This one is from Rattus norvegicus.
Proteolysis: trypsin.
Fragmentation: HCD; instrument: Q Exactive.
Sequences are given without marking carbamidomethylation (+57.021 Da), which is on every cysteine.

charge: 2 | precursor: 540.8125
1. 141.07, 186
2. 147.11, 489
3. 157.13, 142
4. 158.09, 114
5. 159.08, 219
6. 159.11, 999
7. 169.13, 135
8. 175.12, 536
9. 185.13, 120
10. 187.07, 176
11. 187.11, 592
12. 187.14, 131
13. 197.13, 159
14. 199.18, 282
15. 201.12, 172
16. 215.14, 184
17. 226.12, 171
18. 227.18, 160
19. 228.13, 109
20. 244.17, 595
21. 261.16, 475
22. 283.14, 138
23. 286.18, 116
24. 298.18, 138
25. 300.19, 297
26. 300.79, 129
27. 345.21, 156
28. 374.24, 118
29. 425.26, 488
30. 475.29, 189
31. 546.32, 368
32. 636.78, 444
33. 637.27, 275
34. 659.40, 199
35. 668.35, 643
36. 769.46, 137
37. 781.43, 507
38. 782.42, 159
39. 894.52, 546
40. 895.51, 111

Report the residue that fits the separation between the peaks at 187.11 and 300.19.
A gap of 113.08 fits leucine or isoleucine (L/I), residue mass 113.08.

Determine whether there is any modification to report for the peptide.
No, none to report.

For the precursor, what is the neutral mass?
It comes to 1079.610 Da, via (m/z − 1.00728) × 2.

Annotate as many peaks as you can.
175.12: y1+; 425.26: y3+; 668.35: y5+; 781.43: y6+; 894.52: y7+; 187.11: b2+; 300.19: b3+; 158.09: y1-NH3+; 159.11: a2+; 199.18: int LL-CO; 227.18: int LL

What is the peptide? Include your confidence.
SVLLQDHIR 99%